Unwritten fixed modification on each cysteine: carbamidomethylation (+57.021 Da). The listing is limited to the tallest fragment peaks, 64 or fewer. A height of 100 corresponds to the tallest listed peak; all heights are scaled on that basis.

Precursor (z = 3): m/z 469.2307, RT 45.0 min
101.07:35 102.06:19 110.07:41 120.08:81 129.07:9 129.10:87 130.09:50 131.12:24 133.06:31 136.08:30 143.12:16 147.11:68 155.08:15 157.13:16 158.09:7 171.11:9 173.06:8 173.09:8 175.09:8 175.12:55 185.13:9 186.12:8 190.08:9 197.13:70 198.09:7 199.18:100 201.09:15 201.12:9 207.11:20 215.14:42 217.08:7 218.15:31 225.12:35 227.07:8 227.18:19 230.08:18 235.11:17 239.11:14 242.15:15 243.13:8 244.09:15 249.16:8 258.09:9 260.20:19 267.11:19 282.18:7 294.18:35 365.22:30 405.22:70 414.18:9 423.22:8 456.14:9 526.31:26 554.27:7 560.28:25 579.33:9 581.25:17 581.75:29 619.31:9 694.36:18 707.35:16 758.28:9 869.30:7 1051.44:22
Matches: {"ILQDNDFHEFK": "firm"}
Modified residues: none
Molecular formula: C64H92N16O20
Calculated monoisotopic mass: 1404.6674 Da
Precursor error: +2.1 ppm
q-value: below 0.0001
Protein match: 4-hydroxy-3-methylbut-2-en-1-yl diphosphate synthase (flavodoxin) (ispG, A1B323)
Organism: Paracoccus denitrificans
Annotated peaks: {"y1": 147.11, "y2": 294.18, "y3": 423.22, "y4": 560.28, "y5": 707.35, "y8": 1051.44, "b2": 227.18, "y1-H2O": 129.10, "y1-NH3": 130.09, "y9-H2O²⁺": 581.25, "y9-NH3²⁺": 581.75, "a2": 199.18, "internal FHE": 414.18, "imm. Q": 101.07, "imm. E": 102.06, "imm. H": 110.07, "imm. F": 120.08}

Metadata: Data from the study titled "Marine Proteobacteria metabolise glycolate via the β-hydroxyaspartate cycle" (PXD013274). The sample was prepared from Paracoccus denitrificans PD1222. Digestion protease: trypsin. Measured on Q Exactive.